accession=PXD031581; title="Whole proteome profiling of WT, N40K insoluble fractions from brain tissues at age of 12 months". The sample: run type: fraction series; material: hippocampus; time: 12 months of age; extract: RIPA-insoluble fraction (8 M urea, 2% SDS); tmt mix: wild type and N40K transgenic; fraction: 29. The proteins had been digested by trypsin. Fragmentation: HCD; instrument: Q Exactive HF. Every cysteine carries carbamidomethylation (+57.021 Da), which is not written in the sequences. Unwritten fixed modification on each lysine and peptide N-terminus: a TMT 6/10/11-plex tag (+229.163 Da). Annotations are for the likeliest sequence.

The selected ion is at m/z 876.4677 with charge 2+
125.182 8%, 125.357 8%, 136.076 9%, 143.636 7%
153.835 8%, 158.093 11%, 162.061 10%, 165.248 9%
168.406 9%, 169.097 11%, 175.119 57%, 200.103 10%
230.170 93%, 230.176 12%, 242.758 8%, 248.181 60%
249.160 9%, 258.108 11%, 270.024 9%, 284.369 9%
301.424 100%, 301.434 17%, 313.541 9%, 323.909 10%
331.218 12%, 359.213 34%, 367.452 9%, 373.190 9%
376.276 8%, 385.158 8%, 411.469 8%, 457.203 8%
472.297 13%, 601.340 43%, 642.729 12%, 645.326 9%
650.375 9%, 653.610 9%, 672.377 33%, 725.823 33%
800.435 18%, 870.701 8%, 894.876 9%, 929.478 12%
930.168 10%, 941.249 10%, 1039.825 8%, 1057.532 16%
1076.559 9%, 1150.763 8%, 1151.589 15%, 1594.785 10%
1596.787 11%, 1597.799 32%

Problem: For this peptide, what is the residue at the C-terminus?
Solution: Arginine (R)

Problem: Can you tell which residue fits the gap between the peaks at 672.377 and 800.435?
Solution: The gap amounts to 128.058; the matching residue is glutamine (Q) at residue mass 128.059.

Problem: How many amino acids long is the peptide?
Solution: Residues: 12.

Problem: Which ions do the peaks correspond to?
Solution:
136.076 → Imm-Y
158.093 → y1-NH3
175.119 → y1
230.170 → cleaved tag
331.218 → a1
359.213 → b1
373.190 → int(QIM)
457.203 → int(AQEQ)
472.297 → b2
601.340 → b3
672.377 → b4
800.435 → b5
929.478 → b6
1057.532 → b7
1151.589 → y9

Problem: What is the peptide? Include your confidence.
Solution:
1) ELEAQEQIMYIR [firm]

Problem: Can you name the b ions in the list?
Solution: b1, b2, b3, b4, b5, b6 and b7.

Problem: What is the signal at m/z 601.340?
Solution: The ion at m/z 601.340 is b3, corresponding to the first 3 residues (ELE), charge 1+.